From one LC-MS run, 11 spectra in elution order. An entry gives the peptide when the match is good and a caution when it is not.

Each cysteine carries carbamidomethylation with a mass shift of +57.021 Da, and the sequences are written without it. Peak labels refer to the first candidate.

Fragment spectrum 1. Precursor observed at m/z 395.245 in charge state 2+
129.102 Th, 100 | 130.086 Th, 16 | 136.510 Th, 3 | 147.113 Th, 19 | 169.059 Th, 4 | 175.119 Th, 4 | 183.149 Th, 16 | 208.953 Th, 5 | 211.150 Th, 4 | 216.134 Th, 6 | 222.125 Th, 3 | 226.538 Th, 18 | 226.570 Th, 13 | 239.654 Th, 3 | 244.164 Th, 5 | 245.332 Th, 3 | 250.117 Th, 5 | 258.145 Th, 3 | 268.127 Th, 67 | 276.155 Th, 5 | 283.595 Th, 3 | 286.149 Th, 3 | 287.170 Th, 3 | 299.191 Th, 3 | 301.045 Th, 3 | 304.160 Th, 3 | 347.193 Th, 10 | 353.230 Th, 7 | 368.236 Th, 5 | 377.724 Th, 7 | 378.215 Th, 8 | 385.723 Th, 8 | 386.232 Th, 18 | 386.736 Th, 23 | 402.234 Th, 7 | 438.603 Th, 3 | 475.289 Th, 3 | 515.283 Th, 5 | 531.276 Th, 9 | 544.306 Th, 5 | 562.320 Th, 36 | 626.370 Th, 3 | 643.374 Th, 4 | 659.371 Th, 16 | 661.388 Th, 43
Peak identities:
mz,ion
147.113,y1 +K
276.155,y2 +E
347.193,y3 +A
475.289,y4 +K
562.320,y5 +S
661.388,y6 +V
643.374,b6
129.102,y1-H2O
130.086,y1-NH3
258.145,y2-H2O
544.306,y5-H2O
386.736,prec-NH3^2+
287.170,internal SKA
Sequences that fit:
#1 KVSKAEK, secure
Bonds covered: 6 of 6
Taxon: Fervidobacterium pennivorans
Stretches of unproven order: none

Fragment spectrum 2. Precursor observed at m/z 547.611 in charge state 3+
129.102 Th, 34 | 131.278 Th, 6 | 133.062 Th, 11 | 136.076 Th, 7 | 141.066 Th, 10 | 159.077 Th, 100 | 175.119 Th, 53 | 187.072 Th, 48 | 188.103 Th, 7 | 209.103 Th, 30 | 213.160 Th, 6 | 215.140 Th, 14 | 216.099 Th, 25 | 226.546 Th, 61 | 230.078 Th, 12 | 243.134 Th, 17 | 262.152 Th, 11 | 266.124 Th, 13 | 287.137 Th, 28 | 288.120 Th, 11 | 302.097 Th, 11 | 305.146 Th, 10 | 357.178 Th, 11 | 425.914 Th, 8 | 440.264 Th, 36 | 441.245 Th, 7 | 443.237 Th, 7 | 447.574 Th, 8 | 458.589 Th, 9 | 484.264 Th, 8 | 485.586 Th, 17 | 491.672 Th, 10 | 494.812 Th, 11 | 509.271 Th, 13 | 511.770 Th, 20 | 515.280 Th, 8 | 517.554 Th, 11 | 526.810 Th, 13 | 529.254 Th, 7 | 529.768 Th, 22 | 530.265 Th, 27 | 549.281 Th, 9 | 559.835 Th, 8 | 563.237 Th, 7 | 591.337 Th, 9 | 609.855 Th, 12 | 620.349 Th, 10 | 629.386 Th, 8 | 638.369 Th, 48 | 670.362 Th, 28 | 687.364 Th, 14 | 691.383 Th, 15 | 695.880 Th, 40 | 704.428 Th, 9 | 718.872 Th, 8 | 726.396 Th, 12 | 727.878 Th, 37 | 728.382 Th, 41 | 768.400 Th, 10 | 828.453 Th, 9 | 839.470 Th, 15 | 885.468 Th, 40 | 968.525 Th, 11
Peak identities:
mz,ion
175.119,y1 +R
526.810,y8^2+
591.337,y9^2+ +E
670.362,y11^2+ +GT
727.878,y12^2+ +D
485.586,y12^3+
187.072,b2 +DA
302.097,b3 +D
494.812,y8-CH4SO^2+
638.369,y11-CH4SO^2+
695.880,y12-CH4SO^2+
718.872,y12-H2O^2+
159.077,a2
288.120,internal GTE
728.382,y12^2+ M+1
Sequences that fit:
#1 DADGTEKRPVM[Oxidation]IHR, probable
Bonds covered: 5 of 13
Taxon: Fervidobacterium pennivorans
Stretches of unproven order: D1-A2, G4-T5, K7-H13

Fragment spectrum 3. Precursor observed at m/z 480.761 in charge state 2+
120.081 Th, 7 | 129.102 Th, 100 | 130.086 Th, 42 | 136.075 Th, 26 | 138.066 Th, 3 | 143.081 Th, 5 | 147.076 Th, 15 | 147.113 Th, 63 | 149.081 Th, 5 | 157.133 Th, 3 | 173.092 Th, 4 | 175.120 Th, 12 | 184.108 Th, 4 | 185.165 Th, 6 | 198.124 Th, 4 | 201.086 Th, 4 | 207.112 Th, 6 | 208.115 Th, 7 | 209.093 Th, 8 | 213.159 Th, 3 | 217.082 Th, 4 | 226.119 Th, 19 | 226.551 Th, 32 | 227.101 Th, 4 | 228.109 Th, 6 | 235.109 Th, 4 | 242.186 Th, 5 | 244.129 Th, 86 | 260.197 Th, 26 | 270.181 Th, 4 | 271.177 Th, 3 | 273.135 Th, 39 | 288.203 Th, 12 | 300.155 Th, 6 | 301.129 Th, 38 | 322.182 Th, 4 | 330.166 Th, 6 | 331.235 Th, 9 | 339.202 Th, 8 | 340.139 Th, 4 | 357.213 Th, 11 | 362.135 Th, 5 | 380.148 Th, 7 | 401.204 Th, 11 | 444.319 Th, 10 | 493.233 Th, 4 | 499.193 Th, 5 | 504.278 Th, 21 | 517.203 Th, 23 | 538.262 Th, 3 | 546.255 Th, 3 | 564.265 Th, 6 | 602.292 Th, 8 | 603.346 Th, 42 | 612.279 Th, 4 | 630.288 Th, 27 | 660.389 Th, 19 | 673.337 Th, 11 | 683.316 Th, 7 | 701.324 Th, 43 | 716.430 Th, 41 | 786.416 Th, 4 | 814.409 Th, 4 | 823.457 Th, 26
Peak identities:
mz,ion
147.113,y1 +K
260.197,y2 +L
331.235,y3 +A
444.319,y4 +L
660.389,y6 +TD
823.457,y7 +Y
301.129,b2 +HY
517.203,b4 +TD
630.288,b5 +L
701.324,b6 +A
814.409,b7 +L
129.102,y1-H2O
130.086,y1-NH3
242.186,y2-H2O
499.193,b4-H2O
612.279,b5-H2O
683.316,b6-H2O
273.135,a2
602.292,a5
786.416,a7
217.082,internal TD
300.155,internal DLA
330.166,internal TDL
362.135,internal YTD-H2O
380.148,internal YTD
401.204,internal TDLA
493.233,internal YTDL
136.075,Y immonium
Sequences that fit:
#1 HYTDLALK, secure
Bonds covered: 6 of 7
Taxon: Fervidobacterium pennivorans
Stretches of unproven order: T3-D4

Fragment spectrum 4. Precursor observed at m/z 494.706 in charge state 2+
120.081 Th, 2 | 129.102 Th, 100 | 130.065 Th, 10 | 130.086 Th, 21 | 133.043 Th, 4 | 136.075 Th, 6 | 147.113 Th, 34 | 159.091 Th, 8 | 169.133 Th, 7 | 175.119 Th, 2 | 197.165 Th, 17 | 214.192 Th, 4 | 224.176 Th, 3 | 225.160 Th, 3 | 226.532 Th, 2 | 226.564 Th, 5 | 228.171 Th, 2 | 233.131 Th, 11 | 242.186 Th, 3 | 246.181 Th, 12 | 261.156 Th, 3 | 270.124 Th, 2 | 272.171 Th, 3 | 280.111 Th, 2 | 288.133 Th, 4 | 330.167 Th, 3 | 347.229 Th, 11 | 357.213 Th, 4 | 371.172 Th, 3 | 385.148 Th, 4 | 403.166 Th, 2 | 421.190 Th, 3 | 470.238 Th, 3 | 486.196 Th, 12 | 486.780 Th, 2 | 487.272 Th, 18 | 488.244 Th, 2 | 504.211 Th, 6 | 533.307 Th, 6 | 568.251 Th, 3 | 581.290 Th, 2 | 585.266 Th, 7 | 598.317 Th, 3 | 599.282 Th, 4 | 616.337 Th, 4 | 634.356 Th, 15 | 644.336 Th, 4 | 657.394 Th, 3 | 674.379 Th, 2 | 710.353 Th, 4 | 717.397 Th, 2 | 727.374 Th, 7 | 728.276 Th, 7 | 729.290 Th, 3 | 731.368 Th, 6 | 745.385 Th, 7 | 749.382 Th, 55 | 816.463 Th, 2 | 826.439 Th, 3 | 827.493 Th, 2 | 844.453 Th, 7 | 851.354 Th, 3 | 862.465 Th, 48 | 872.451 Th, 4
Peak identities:
mz,ion
147.113,y1 +K
261.156,y2 +N
421.190,y3 +C
568.251,y4 +F
728.276,y5 +C
129.102,y1-H2O
130.086,y1-NH3
233.131,a2
486.196,prec-NH3^2+
120.081,F immonium
133.043,C(cam) immonium
Sequences that fit:
#1 M[Oxidation]ICFCNK, secure
Bonds covered: 5 of 6
Taxon: Fervidobacterium pennivorans
Stretches of unproven order: M1-I2

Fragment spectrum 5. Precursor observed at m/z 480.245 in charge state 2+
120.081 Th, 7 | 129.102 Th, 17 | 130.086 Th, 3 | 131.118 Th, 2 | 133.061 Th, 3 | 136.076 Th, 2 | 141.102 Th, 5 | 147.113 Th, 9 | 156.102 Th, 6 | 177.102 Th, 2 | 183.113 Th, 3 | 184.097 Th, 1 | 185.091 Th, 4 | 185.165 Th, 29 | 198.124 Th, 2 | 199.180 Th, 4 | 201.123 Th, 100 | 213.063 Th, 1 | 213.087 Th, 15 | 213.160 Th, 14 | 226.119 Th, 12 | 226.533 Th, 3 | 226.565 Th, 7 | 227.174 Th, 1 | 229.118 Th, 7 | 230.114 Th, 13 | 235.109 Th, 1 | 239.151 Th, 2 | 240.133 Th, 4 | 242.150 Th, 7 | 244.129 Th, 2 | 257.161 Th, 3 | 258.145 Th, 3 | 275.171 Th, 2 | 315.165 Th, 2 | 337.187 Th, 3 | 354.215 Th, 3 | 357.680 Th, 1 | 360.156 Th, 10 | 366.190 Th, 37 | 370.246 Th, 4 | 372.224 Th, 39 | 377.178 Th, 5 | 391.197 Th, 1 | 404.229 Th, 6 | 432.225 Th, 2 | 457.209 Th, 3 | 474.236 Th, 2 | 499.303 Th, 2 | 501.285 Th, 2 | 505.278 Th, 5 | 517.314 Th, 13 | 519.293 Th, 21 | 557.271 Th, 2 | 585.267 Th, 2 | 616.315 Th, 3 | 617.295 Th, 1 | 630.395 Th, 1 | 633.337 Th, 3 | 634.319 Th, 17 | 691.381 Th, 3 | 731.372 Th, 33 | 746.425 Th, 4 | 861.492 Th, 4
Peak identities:
mz,ion
147.113,y1 +K
275.171,y2 +Q
372.224,y3 +P
519.293,y4 +F
634.319,y5 +D
731.372,y6 +P
366.190,y6^2+
229.118,b2 +DI
129.102,y1-H2O
130.086,y1-NH3
257.161,y2-H2O
258.145,y2-NH3
354.215,y3-H2O
501.285,y4-H2O
616.315,y5-H2O
617.295,y5-NH3
357.680,y6-NH3^2+
201.123,a2
185.091,internal PD-CO
198.124,internal PQ-CO
213.087,internal PD
226.119,internal PQ
360.156,internal PDF
457.209,internal PDFP
585.267,internal PDFPQ
120.081,F immonium
Sequences that fit:
#1 DIPDFPQK, secure
Bonds covered: 6 of 7
Taxon: Fervidobacterium pennivorans
Stretches of unproven order: D1-I2

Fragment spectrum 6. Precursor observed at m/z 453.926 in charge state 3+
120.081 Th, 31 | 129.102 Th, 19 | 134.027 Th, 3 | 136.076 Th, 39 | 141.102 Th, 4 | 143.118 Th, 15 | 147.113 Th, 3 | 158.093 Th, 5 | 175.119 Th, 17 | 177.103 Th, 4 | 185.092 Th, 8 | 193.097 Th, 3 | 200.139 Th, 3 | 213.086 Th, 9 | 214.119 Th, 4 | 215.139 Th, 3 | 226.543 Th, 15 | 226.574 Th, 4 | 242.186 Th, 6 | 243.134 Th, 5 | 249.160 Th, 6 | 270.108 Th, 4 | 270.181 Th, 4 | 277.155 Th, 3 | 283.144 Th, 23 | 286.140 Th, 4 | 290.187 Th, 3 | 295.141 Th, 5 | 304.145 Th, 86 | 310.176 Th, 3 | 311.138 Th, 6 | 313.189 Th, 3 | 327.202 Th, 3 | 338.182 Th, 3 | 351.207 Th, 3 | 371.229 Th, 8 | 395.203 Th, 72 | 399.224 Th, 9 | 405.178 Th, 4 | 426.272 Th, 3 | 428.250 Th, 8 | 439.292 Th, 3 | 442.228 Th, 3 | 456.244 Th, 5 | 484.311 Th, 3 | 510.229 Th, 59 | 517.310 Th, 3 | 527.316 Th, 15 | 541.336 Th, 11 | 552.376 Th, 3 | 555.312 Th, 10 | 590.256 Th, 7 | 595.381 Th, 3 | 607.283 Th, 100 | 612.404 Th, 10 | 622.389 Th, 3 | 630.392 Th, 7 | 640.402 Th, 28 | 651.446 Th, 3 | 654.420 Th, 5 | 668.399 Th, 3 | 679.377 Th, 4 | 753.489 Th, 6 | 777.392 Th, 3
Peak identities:
mz,ion
175.119,y1 +R
338.182,y2 +Y
395.203,y3 +G
510.229,y4 +D
607.283,y5 +P
304.145,y5^2+
777.392,y7 +GI
242.186,b2 +IK
371.229,b3 +E
484.311,b4 +I
640.402,b6 +VG
753.489,b7 +I
158.093,y1-NH3
590.256,y5-NH3
295.141,y5-H2O^2+
622.389,b6-H2O
612.404,a6
185.092,internal PD-CO
213.086,internal PD
215.139,internal EI-CO
243.134,internal EI
270.108,internal PDG
270.181,internal IVG
399.224,internal EIVG
136.076,Y immonium
Sequences that fit:
#1 IKEIVGIPDGYR, uncertain
#2 IKELVGIPDGYR, uncertain
Leucine and isoleucine cannot be told apart here.

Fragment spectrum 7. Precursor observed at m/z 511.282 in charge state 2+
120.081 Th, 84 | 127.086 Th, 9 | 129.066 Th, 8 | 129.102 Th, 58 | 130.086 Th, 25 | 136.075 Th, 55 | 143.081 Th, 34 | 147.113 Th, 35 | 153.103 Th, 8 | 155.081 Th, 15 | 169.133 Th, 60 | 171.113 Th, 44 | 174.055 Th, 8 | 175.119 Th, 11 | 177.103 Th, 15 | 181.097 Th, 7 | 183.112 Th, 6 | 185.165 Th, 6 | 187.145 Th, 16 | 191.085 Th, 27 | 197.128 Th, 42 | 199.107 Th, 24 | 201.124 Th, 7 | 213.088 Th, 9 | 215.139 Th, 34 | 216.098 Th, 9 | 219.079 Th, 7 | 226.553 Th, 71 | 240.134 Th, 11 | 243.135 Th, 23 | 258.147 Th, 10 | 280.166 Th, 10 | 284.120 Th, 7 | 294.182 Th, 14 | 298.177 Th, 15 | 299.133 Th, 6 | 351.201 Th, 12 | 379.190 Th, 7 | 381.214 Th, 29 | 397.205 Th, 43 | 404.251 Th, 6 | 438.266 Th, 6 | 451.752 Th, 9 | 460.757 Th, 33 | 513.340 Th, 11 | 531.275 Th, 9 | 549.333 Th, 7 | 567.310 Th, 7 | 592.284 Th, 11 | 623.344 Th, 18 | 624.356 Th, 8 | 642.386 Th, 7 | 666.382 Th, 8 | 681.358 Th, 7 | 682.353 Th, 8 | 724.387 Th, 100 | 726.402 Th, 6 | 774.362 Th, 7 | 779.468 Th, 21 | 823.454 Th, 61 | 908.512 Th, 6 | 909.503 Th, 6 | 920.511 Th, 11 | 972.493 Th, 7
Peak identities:
mz,ion
147.113,y1 +K
294.182,y2 +F
381.214,y3 +S
623.344,y5 +LE
724.387,y6 +T
823.454,y7 +V
920.511,y8 +P
460.757,y8^2+
199.107,b2 +TP
298.177,b3 +V
129.102,y1-H2O
130.086,y1-NH3
451.752,y8-H2O^2+
181.097,b2-H2O
280.166,b3-H2O
171.113,a2
169.133,internal PV-CO
183.112,internal VT-H2O
187.145,internal TL-CO
197.128,internal PV
201.124,internal VT
215.139,internal TL
243.135,internal LE
120.081,F immonium
Sequences that fit:
#1 TPVTLESFK, secure
Bonds covered: 7 of 8
Taxon: Fervidobacterium pennivorans
Stretches of unproven order: L5-E6

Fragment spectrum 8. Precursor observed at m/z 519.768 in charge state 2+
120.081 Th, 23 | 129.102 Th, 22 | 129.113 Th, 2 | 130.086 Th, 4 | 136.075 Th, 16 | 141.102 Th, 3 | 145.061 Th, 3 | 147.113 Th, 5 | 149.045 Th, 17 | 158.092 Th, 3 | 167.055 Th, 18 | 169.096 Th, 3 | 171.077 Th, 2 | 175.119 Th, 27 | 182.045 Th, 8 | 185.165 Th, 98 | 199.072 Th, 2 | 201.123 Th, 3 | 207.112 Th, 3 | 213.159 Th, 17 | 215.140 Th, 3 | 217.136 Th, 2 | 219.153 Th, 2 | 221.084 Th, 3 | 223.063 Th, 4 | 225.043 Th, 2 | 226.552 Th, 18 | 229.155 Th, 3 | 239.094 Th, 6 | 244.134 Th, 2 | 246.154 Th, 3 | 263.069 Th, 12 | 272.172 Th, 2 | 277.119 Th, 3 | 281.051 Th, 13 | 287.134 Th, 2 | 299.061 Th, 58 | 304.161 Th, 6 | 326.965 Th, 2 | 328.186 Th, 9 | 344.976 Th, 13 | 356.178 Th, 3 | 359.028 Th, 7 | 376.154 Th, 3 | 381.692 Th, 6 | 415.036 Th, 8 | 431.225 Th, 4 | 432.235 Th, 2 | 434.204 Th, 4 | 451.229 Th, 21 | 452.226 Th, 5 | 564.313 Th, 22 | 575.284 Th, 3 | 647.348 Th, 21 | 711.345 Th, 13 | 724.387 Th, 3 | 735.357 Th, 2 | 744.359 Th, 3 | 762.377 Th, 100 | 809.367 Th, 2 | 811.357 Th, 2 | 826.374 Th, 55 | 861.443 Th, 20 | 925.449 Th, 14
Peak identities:
mz,ion
175.119,y1 +R
304.161,y2 +E
451.229,y3 +F
564.313,y4 +I
711.345,y5 +M[Oxidation]
356.178,y5^2+
826.374,y6 +D
925.449,y7 +V
213.159,b2 +LV
328.186,b3 +D
158.092,y1-NH3
287.134,y2-NH3
434.204,y3-NH3
647.348,y5-CH4SO
762.377,y6-CH4SO
861.443,y7-CH4SO
185.165,a2
263.069,internal DM[Oxidation]
277.119,internal FE
376.154,internal DM[Oxidation]I
120.081,F immonium
129.113,R immonium
Sequences that fit:
#1 LVDM[Oxidation]IFER, secure
Bonds covered: 7 of 7
Taxon: Fervidobacterium pennivorans
Stretches of unproven order: none

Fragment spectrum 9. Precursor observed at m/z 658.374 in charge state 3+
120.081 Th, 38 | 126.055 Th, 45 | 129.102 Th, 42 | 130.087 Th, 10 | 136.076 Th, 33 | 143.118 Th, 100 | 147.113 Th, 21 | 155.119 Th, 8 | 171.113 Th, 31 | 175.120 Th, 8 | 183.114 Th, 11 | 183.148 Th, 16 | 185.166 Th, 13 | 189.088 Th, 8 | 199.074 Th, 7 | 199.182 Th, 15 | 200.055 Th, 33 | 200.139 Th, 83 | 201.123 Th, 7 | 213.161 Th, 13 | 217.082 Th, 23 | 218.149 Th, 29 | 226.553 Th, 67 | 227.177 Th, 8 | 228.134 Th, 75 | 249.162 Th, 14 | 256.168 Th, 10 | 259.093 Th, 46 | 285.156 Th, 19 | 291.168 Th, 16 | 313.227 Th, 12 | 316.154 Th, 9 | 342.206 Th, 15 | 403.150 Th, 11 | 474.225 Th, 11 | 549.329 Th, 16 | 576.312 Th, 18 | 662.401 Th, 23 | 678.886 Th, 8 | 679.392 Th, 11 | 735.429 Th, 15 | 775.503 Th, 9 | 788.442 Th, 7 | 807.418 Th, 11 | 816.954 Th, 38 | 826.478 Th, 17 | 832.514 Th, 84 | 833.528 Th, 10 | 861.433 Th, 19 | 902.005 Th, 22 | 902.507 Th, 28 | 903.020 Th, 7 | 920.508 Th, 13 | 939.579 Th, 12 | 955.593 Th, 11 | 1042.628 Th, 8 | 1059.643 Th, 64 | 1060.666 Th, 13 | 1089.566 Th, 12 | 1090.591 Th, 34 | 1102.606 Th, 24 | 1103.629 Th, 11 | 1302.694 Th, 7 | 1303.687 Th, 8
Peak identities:
mz,ion
147.113,y1 +K
218.149,y2 +A
678.886,y13^2+
735.429,y14^2+ +L
816.954,y15^2+ +Y
902.005,y17^2+ +GI
171.113,b2 +GI
228.134,b3 +G
129.102,y1-H2O
130.087,y1-NH3
201.123,y2-NH3
143.118,a2
200.139,a3
256.168,internal AIA
136.076,Y immonium
679.392,y13^2+ M+1
902.507,y17^2+ M+1
Sequences that fit:
#1 GIGIYLVRPGTSIDEAIAK, probable
Bonds covered: 7 of 18
Taxon: Fervidobacterium pennivorans
Stretches of unproven order: G1-I2, V7-I17

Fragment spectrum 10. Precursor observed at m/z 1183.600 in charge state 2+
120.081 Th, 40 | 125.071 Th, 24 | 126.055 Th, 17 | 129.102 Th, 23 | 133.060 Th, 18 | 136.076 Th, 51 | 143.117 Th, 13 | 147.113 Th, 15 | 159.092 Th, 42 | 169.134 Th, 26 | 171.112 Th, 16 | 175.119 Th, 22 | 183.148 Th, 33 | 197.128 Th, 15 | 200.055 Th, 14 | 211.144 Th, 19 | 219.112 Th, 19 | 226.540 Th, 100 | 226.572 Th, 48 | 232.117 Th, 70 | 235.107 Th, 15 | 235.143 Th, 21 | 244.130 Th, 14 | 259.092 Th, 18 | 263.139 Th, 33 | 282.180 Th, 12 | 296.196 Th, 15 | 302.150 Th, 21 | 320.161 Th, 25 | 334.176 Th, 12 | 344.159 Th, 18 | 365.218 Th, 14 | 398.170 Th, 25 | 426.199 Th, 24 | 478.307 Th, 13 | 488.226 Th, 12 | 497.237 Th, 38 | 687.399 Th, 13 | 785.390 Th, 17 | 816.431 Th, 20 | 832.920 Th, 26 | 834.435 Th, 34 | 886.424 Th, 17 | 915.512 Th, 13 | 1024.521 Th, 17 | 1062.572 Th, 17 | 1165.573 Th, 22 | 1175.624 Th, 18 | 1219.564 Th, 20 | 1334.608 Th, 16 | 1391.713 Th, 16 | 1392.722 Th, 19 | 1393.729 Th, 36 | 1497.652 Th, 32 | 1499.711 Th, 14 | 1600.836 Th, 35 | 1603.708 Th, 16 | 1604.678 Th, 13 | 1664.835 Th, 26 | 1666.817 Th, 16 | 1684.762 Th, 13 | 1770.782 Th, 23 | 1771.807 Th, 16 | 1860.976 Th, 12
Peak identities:
mz,ion
147.113,y1 +K
687.399,y7
816.431,y8 +E
915.512,y9 +V
1062.572,y10 +F
1664.835,y15
832.920,y15^2+
1860.976,y17 +PV
219.112,b2 +FA
320.161,b3 +T
129.102,y1-H2O
1600.836,y15-CH4SO
302.150,b3-H2O
488.226,b4-H2O
120.081,F immonium
159.092,W immonium
Sequences that fit:
#1 FATWPVPMNM[Oxidation]LFVEAGVEIAK, uncertain
#2 FATWPVPM[Oxidation]NMLFVEAGVEIAK, outside chance
The peaks do not settle the modification site.
Taxon: Fervidobacterium pennivorans

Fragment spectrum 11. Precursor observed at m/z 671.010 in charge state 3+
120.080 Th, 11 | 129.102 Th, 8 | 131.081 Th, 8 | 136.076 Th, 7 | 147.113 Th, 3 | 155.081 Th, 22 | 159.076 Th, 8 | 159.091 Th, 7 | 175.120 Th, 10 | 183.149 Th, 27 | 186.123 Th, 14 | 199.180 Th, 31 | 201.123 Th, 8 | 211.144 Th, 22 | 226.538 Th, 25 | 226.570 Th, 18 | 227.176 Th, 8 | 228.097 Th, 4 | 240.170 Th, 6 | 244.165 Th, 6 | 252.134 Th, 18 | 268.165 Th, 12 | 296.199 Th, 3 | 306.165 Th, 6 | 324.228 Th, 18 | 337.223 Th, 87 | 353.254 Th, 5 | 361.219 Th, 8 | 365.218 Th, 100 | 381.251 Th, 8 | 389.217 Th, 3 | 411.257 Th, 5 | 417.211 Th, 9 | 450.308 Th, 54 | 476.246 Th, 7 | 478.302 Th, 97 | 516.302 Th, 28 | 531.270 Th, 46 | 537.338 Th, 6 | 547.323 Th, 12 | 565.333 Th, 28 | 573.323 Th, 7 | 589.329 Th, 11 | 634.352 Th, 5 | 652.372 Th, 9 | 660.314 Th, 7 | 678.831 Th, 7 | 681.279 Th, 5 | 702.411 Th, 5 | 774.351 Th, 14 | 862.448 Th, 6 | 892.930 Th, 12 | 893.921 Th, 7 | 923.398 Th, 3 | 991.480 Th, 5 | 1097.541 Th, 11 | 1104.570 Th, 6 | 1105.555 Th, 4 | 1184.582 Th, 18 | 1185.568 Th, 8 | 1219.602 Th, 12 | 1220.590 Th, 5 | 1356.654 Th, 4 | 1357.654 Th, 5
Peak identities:
mz,ion
175.120,y1 +R
361.219,y3 +VS
476.246,y4 +D
589.329,y5 +L
702.411,y6 +I
862.448,y7 +C
991.480,y8 +E
1104.570,y9 +L
1219.602,y10 +D
1356.654,y11 +H
678.831,y11^2+
892.930,y15^2+
227.176,b2 +LI
199.180,a2
1357.654,y11 M+1
Sequences that fit:
#1 LIADIEHDLECILDVSR, probable
Bonds covered: 11 of 16
Taxon: Fervidobacterium pennivorans
Stretches of unproven order: A3-E6, V15-S16

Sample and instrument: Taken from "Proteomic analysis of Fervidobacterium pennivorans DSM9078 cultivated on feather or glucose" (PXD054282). Organism: Fervidobacterium pennivorans DSM 9078. Proteins were extracted by bead-beating, briefly run into SDS-PAGE as a single band, alkylated and digested with trypsin. Peptides were analysed on an Orbitrap Exploris 480 in data-dependent mode and quantified by spectral counting. For digestion, trypsin was used. Tandem mass spectra were obtained on Orbitrap Exploris 480.